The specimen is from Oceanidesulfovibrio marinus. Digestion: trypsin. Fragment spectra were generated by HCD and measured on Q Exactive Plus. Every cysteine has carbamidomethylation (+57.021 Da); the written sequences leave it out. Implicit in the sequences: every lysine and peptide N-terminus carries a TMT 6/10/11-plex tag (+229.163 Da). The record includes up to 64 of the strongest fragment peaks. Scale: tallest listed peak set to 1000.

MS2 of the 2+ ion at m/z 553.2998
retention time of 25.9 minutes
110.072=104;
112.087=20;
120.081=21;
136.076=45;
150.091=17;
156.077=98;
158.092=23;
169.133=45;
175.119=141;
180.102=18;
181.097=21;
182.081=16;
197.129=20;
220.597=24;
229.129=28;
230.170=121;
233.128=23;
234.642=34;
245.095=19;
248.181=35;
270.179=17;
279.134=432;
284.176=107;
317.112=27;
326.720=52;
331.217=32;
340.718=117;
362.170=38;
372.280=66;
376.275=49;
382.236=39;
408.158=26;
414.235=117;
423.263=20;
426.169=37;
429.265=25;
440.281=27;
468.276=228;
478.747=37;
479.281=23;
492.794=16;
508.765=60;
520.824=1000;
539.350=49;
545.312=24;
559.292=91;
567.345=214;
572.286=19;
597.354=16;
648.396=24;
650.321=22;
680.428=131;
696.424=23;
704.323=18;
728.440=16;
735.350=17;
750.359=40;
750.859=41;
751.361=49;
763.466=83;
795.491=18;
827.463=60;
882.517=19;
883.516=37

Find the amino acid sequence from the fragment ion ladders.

The precursor has m/z 553.2998 and charge 2+, which gives a neutral mass of 1104.585 Da.

y ions read from the C-terminal end; the starting point is water plus a proton (19.018):
y1 182.081: +163.063 = Y
y2 279.134: +97.053 = P
y3 426.169: +147.035 = M(+15.99)
Spacing between the final y ion and MH+: 679.42 = a gap (residues unknown)

Reading the b ions from the N-terminus, with a proton (1.007) as the start:
b1 331.217: +330.210 = T with the terminal +229.16
b2 468.276: +137.059 = H
b3 567.345: +99.069 = V
b4 680.428: +113.083 = L/I
b5 827.463: +147.035 = M(+15.99)
Gap between the last b ion and the whole peptide (MH+, less water): 260.12 = tentatively L/I + M(+15.99), or P + Y, order unknown

matched_peptide = THVIM(ox)PY; calculated_mass = 1104.584 Da. Telling L from I takes more than these masses.

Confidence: 99%
Assigned peaks: 279.134: y2, 468.276: b2, 567.345: b3, 680.428: b4, 230.170: whole tag, 340.718: b4++, 414.235: b5++, 110.072: imm(H), 763.466: b5-CH4SO, 827.463: b5, 539.350: a3, 136.076: imm(Y), 362.170: y3-CH4SO, 426.169: y3, 331.217: b1, 440.281: a2, 408.158: y3-H2O, 182.081: y1